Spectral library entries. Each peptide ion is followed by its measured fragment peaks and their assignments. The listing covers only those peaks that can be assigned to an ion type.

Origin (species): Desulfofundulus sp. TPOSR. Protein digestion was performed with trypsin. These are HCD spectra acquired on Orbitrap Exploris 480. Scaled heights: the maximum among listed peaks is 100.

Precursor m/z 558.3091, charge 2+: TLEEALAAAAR
- Mz: 102.056 abundance: 6 id: immonium E
- Mz: 175.120 abundance: 9 id: y1
- Mz: 187.145 abundance: 98 id: a2
- Mz: 215.140 abundance: 40 id: b2
- Mz: 243.136 abundance: 5 id: internal LE
- Mz: 259.094 abundance: 7 id: internal EE
- Mz: 317.195 abundance: 5 id: y3
- Mz: 330.131 abundance: 6 id: internal EEA
- Mz: 344.185 abundance: 8 id: b3
- Mz: 388.232 abundance: 20 id: y4
- Mz: 459.269 abundance: 44 id: y5
- Mz: 572.354 abundance: 35 id: y6
- Mz: 643.392 abundance: 39 id: y7
- Mz: 772.441 abundance: 46 id: y8
- Mz: 883.469 abundance: 7 id: y9-H2O
- Mz: 901.478 abundance: 100 id: y9
Match probability: 99%

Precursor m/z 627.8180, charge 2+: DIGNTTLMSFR
- Mz: 120.082 abundance: 12 id: immonium F
- Mz: 175.121 abundance: 16 id: y1
- Mz: 201.124 abundance: 100 id: a2
- Mz: 229.119 abundance: 19 id: b2
- Mz: 409.222 abundance: 14 id: y3
- Mz: 540.258 abundance: 21 id: y4
- Mz: 653.346 abundance: 26 id: y5
- Mz: 754.396 abundance: 31 id: y6
- Mz: 855.447 abundance: 28 id: y7
- Mz: 969.499 abundance: 15 id: y8
- Mz: 1008.498 abundance: 11 id: y9-H2O
- Mz: 1009.480 abundance: 21 id: y9-NH3
- Mz: 1026.507 abundance: 81 id: y9
Match probability: 90%

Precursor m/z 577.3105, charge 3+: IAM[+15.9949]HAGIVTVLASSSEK
- Mz: 110.072 abundance: 16 id: immonium H
- Mz: 129.103 abundance: 59 id: y1-H2O
- Mz: 147.113 abundance: 20 id: y1
- Mz: 157.135 abundance: 21 id: a2
- Mz: 173.129 abundance: 37 id: internal VT-CO
- Mz: 185.129 abundance: 12 id: b2
- Mz: 201.125 abundance: 25 id: internal VT
- Mz: 363.189 abundance: 13 id: y3
- Mz: 446.745 abundance: 28 id: b9-H2O++
- Mz: 450.220 abundance: 18 id: y4
- Mz: 455.743 abundance: 12 id: b9++
- Mz: 537.254 abundance: 50 id: y5
- Mz: 597.280 abundance: 16 id: b6
- Mz: 608.291 abundance: 100 id: y6
- Mz: 682.375 abundance: 14 id: a7
- Mz: 710.367 abundance: 46 id: b7
- Mz: 721.377 abundance: 96 id: y7
- Mz: 809.440 abundance: 37 id: b8
- Mz: 820.445 abundance: 20 id: y8
- Mz: 892.475 abundance: 63 id: b9-H2O
- Mz: 910.480 abundance: 29 id: b9
- Mz: 921.492 abundance: 19 id: y9
- Mz: 991.540 abundance: 18 id: b10-H2O
- Mz: 1009.555 abundance: 18 id: b10
Match probability: 99%

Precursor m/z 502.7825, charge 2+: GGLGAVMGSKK
- Mz: 129.103 abundance: 49 id: y1-H2O
- Mz: 147.113 abundance: 10 id: y1
- Mz: 228.135 abundance: 19 id: b3
- Mz: 285.158 abundance: 12 id: b4
- Mz: 328.198 abundance: 19 id: a5
- Mz: 356.192 abundance: 10 id: b5
- Mz: 389.220 abundance: 23 id: y8++
- Mz: 419.262 abundance: 23 id: y4
- Mz: 445.762 abundance: 16 id: y9++
- Mz: 493.780 abundance: 15 id: precursor-H2O++
- Mz: 550.303 abundance: 48 id: y5
- Mz: 649.373 abundance: 43 id: y6
- Mz: 720.409 abundance: 26 id: y7
- Mz: 777.431 abundance: 100 id: y8
Match probability: 99%

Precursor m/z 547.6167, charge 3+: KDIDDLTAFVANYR
- Mz: 120.081 abundance: 88 id: immonium F
- Mz: 175.120 abundance: 24 id: y1
- Mz: 452.230 abundance: 17 id: y3
- Mz: 523.265 abundance: 100 id: y4
- Mz: 587.268 abundance: 26 id: b5
- Mz: 622.334 abundance: 67 id: y5
- Mz: 700.356 abundance: 19 id: b6
- Mz: 769.403 abundance: 50 id: y6
- Mz: 783.396 abundance: 20 id: b7-H2O
- Mz: 840.442 abundance: 19 id: y7
- Mz: 872.442 abundance: 29 id: b8
Match probability: 99%